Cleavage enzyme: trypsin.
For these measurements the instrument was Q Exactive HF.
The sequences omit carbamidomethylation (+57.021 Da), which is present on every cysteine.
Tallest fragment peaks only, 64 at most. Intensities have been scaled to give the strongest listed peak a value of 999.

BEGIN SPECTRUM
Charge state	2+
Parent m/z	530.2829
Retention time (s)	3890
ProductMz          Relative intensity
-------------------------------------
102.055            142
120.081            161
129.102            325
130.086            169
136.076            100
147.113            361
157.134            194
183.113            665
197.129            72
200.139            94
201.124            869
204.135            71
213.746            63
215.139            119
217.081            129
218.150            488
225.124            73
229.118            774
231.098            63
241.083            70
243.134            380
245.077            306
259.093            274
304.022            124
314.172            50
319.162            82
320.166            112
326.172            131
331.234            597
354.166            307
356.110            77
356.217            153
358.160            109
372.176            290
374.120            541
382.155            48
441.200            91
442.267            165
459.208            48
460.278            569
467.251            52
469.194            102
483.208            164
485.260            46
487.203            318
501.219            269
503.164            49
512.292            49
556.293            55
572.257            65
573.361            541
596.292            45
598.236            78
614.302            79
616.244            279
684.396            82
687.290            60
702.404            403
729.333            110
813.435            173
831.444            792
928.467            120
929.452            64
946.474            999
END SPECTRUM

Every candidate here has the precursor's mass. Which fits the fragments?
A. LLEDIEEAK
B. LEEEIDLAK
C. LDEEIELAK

C fits best. How many b and y ions does each candidate match? 4 for A, 9 for B and 12 for C.

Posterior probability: 99%
Assigned peaks: 946.47 (y8) | 201.12 (a2) | 831.44 (y7) | 229.12 (b2) | 331.23 (y3) | 460.28 (y4) | 573.36 (y5) | 374.12 (internal DEE) | 218.15 (y2) | 702.40 (y6) | 243.13 (internal EI) | 147.11 (y1) | 129.10 (y1-18) | 487.20 (b4) | 354.17 (internal EEI-18) | 245.08 (internal DE) | 372.18 (internal EEI) | 259.09 (internal EE) | 501.22 (internal EEIE) | 813.44 (y7-18) | 130.09 (y1-17) | 442.27 (y4-18) | 356.22 (internal IEL) | 102.06 (E immonium) | 217.08 (internal DE-28) | 928.47 (y8-18) | 215.14 (internal EI-28) | 729.33 (b6) | 358.16 (b3) | 469.19 (b4-18) | 200.14 (y2-18) | 684.40 (y6-18) | 356.11 (internal DEE-18) | 225.12 (internal EI-18) | 241.08 (internal EE-18) | 929.45 (y8-17) | 231.10 (internal EE-28) | 314.17 (internal ELA) | 459.21 (a4) | 485.26 (internal EIEL)